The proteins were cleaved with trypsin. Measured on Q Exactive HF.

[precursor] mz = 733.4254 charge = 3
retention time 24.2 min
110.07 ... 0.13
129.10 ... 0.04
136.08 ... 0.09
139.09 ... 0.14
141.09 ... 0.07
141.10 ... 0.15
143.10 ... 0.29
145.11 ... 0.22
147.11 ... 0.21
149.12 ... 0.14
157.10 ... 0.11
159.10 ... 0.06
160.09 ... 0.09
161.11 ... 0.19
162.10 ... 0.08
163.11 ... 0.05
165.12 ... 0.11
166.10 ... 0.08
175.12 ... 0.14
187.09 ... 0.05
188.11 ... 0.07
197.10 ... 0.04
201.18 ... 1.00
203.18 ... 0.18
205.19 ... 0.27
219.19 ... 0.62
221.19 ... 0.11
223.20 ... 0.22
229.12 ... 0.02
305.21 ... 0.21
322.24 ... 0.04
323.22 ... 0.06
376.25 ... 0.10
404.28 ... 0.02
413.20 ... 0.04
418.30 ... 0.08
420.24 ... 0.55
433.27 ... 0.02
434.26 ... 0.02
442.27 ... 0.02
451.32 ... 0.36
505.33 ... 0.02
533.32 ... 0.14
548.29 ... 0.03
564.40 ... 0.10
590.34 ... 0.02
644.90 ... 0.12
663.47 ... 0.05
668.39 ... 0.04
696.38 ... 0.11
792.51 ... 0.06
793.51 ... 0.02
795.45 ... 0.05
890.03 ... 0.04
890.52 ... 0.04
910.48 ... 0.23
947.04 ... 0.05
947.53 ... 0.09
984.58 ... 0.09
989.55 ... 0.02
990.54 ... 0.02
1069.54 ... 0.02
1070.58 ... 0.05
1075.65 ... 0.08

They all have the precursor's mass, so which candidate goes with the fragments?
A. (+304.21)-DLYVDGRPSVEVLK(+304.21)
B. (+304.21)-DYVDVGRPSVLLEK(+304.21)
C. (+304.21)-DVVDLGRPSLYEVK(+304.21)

Answer: A
Compare the matched b and y ions: 12 for A, 3 for B and 3 for C.

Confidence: 0.99
Annotated peaks: y1 (451.32) | y2 (564.40) | y3 (663.47) | y4 (792.51) | y7 (1075.65) | y9^2+ (644.90) | y13^2+ (890.03) | b1 (420.24) | b2 (533.32) | b3 (696.38) | b4 (795.45) | b5 (910.48) | a2 (505.33) | a3 (668.39) | int PSVE (413.20) | imm(Y) (136.08) | whole tag (305.21)